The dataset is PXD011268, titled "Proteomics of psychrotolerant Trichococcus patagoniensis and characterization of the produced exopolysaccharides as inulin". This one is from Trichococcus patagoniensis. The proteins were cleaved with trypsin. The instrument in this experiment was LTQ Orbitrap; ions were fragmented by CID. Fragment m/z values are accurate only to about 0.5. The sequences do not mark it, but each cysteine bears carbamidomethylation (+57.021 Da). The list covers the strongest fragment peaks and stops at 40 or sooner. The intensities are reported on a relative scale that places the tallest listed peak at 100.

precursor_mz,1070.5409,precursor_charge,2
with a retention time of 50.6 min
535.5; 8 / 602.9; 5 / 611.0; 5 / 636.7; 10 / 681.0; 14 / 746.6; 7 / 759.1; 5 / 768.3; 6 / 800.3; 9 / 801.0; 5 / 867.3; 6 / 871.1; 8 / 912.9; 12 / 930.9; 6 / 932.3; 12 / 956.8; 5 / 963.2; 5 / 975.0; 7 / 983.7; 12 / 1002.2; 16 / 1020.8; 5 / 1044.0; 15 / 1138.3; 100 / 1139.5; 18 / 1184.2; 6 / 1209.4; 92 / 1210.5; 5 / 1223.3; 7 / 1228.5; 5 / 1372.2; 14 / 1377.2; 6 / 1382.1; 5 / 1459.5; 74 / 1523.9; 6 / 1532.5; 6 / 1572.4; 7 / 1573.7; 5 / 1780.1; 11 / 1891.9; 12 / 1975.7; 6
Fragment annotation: y10 1138.3, y11 1209.4, y13 1459.5, y14 1572.4, y16++ 932.3, b5 681.0, b6 768.3, b8 1002.2, b17-H2O 1975.7, y11 M+1 1210.5
Matches: {"EFQYLSYAPIM[+15.9949]YVSAITK": 0.90}
Calculated monoisotopic mass: 2139.0598 Da
Error: +3.5 ppm
Matched intensity: 59%
Backbone bonds with an ion: 6 of 17
Protein: GTPase Der (der, A0A2T5ILJ8)
Location: 317-334
Precursor neutral mass: 2139.067 Da
Order not shown by the fragments: E1-F2, Q3-Y4, P9-K18